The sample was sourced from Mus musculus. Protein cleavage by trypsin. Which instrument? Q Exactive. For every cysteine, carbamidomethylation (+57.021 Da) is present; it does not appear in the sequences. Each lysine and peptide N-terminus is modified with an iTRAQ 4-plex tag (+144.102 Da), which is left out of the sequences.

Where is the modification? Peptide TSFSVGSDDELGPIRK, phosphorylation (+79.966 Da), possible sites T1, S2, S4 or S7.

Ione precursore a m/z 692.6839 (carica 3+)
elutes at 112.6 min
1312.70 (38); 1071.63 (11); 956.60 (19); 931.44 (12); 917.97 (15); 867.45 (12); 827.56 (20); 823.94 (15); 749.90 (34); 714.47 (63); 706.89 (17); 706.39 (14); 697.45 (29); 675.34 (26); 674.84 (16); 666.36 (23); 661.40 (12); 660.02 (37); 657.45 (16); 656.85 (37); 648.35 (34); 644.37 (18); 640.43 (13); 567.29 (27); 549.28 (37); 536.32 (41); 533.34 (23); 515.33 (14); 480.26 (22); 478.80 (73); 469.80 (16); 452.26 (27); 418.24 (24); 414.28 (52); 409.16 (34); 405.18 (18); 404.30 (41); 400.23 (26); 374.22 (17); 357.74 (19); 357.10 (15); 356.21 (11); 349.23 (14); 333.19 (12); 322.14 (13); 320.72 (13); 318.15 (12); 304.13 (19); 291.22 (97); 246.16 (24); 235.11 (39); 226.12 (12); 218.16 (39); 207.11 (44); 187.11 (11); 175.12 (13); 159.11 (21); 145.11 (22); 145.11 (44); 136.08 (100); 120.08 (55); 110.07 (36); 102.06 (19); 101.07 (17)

The modification is assigned to S7: TSFSVGS[+79.9663]DDELGPIRK. S7 fits b4+ at 567.29 and b5+ at 666.36; the alternative, S4, fails to. The fragment evidence, b3+ at 480.26, b4+ at 567.29 and b5+ at 666.36, agrees with S7 but not with S2. Placement on S7 fits b1+ at 246.16, b4+ at 567.29 and b5+ at 666.36; placement on T1 does not.

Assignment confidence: confident, 98%
Peak labels: 291.22 = y1+; 657.45 = y4+; 714.47 = y5+; 357.74 = y5++; 827.56 = y6+; 414.28 = y6++; 956.60 = y7+; 478.80 = y7++; 1071.63 = y8+; 536.32 = y8++; 246.16 = b1+; 333.19 = b2+; 480.26 = b3+; 567.29 = b4+; 666.36 = b5+; 640.43 = y4-NH3+; 320.72 = y4-NH3++; 697.45 = y5-NH3+; 349.23 = y5-NH3++; 469.80 = y7-H2O++; 1312.70 = y11-H3PO4+; 656.85 = y11-H3PO4++; 706.39 = y12-H3PO4++; 749.90 = y13-H3PO4++; 549.28 = b4-H2O+; 648.35 = b5-H2O+; 218.16 = a1+; 452.26 = a3+; 660.02 = precursor-H3PO4+++; 159.11 = internal-SV-CO; 187.11 = internal-SV; 207.11 = internal-SF-CO; 235.11 = internal-SF; 304.13 = internal-SFS-H2O; 322.14 = internal-SFS; 102.06 = imm E; 120.08 = imm F; 145.11 = intact tag; 706.89 = y12-H3PO4++ 13C